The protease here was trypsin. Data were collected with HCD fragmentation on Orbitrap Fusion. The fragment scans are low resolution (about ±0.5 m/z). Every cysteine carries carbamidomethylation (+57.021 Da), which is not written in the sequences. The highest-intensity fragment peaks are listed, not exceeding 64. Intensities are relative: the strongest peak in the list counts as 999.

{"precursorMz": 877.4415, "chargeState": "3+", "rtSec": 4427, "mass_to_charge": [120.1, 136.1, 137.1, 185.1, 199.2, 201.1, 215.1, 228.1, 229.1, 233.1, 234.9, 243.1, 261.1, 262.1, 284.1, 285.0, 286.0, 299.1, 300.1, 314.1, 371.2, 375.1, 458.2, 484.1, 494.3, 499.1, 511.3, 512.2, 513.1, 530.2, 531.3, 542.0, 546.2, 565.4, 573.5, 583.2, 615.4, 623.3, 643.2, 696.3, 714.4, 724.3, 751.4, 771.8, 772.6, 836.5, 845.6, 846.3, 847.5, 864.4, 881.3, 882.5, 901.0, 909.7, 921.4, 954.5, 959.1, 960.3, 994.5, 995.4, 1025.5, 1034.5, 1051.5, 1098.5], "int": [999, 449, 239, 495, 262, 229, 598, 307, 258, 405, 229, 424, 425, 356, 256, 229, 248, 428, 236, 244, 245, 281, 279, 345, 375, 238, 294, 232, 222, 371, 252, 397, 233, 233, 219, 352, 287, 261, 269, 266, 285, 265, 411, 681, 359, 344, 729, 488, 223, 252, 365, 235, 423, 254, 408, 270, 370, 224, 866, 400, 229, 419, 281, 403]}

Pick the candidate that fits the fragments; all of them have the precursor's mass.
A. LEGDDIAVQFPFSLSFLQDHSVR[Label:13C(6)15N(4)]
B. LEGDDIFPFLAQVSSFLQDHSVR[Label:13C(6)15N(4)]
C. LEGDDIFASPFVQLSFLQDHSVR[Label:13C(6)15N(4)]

LEGDDIAVQFPFSLSFLQDHSVR[Label:13C(6)15N(4)], choice A. Matches (b and y ions) = 18 for A, 15 for B and 14 for C.

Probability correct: 0.99
Annotated peaks: 120.1 imm(F), 185.1 y1, 215.1 a2, 243.1 b2, 284.1 y2, 371.2 y3, 530.2 b5, 623.3 y5, 643.2 b6, 696.3 b7-H2O, 714.4 b7 or y12-H2O(2+), 751.4 y6, 771.8 y13(2+), 845.6 y14(2+), 864.4 y7, 909.7 y15(2+), 959.1 y16(2+), 994.5 y17(2+), 1051.5 y18(2+), 1098.5 y9